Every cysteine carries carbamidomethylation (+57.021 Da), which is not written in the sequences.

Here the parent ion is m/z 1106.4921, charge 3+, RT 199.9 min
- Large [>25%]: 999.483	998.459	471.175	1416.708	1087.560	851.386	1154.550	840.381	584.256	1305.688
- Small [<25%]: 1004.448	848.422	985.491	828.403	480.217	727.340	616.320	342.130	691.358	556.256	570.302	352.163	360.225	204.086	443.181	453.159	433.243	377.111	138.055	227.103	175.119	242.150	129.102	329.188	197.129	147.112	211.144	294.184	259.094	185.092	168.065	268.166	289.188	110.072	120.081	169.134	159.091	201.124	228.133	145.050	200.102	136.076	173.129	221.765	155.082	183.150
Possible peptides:
1. DPEEIPWADKGADYVCESTGVFCTTEAAAK	good
Backbone bonds with an ion: 10 of 29
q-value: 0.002
Residues the ladder does not order: D1-E3, P6-T19, G20-V21, T24-E26
Peak annotations: {"y(9)": 998.459, "b(4)": 471.175, "y(8)": 851.386, "y(11)": 1154.550, "b(5)": 584.256, "y(14)-H2O 2+": 727.340, "b(3)": 342.130, "y(7)": 691.358, "y(4)": 360.225, "b(4)-H2O": 453.159, "int(CES)": 377.111, "y(1)-H2O": 129.102, "y(1)": 147.112, "a(2)": 185.092, "y(3)": 289.188, "imm(F)": 120.081, "imm(W)": 159.091, "y(2)-NH3": 201.124, "imm(Y)": 136.076}

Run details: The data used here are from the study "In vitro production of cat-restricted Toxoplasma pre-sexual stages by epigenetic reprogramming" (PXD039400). Organisms in this study: Homo sapiens and Toxoplasma gondii RH. Experimental condition: strain: RH AP2XII-1 mAID / AP2XI-2 mAID; material: infected human foreskin fibroblast cells; genotype: AP2XII-1 and AP2XI-2 conditional double knockdown (auxin-inducible degron); treatment: indole-3-acetic acid (AP2 depletion); time: 48 h; medium: DMEM with 10% fetal bovine serum. The digestion used trypsin. Tandem mass spectra were obtained on Q Exactive HF.